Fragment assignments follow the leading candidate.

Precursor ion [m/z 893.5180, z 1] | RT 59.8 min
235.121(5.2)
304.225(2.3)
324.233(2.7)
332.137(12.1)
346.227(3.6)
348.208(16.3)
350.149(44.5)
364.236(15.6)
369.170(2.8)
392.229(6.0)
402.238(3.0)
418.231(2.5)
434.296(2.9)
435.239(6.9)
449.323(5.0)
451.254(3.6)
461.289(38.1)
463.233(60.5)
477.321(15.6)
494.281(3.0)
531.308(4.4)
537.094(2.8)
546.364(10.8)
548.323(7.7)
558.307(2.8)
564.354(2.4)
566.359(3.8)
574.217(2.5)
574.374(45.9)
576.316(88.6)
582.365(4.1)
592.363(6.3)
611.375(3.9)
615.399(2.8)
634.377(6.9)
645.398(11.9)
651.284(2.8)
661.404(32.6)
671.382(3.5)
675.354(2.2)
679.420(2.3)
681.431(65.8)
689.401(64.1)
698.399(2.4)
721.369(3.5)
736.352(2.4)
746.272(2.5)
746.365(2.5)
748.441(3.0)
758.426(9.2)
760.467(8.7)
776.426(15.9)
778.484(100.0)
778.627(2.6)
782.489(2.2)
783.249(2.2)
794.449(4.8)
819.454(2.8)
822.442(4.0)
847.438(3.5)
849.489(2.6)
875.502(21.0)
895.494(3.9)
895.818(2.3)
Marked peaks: y6 (681.431); y7 +P (778.484); b3 +DPH (350.149); b4 +L (463.233); b5 +L (576.316); b6 +L (689.401); b7 +S (776.426); y7-H2O (760.467); b5-H2O (558.307); b7-H2O (758.426); a4 (435.239); a5 (548.323); a6 (661.404); a7 (748.441); precursor-H2O (875.502); internal-PH (235.121); internal-PHL (348.208); internal-HLL (364.236); internal-PHLL (461.289); internal-HLLL (477.321); internal-PHLLL (574.374)
First choice: DPHLLLSV 99%
Modified residues: none
Elemental formula: C41H68N10O12
Precursor error: +10.0 ppm
Share of listed intensity explained: 80%
Cleavages seen: 7 of 7
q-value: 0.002
Observed mass: 892.511 Da
Residues the ladder does not order: none

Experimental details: Source species: Homo sapiens. Recorded for this sample: material: pancreatic islets; clinical group: non-diabetic donor; treatment: none (untreated); extract: HLA class I-bound peptides (W6/32 immunoprecipitation). No protease step here; the peptides were measured undigested. Spectra were acquired on timsTOF SCP.